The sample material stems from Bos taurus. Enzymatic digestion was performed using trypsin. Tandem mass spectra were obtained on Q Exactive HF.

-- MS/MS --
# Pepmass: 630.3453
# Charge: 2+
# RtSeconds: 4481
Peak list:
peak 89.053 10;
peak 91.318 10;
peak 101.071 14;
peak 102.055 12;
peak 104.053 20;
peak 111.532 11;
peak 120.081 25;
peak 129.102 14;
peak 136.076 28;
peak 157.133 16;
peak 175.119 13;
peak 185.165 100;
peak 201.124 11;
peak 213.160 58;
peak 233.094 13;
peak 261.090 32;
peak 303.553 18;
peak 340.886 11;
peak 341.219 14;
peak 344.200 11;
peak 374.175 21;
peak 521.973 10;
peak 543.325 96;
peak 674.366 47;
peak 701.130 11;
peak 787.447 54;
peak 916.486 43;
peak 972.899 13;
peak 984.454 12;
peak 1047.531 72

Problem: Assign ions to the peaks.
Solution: y(1) = 175.119, y(5) = 543.325, y(6) = 674.366, y(7) = 787.447, y(8) = 916.486, y(9) = 1047.531, b(2) = 213.160, b(3) = 344.200, a(2) = 185.165, internal-ME-28 = 233.094, internal-ME = 261.090, internal-MEL = 374.175, immonium E = 102.055, immonium M = 104.053

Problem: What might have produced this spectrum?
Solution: LVMELMPTGLR
Confidence: 99%
Next best: none close

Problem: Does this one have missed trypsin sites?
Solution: No site was missed.

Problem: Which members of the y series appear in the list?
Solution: y1, y5, y6, y7, y8 and y9.

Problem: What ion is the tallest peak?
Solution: The m/z 185.165 peak is a(2), meaning the first 2 residues (LV), charge 1+, minus CO.

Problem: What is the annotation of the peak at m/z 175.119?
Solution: m/z 175.119 is y(1): the last residue (R), charge 1+.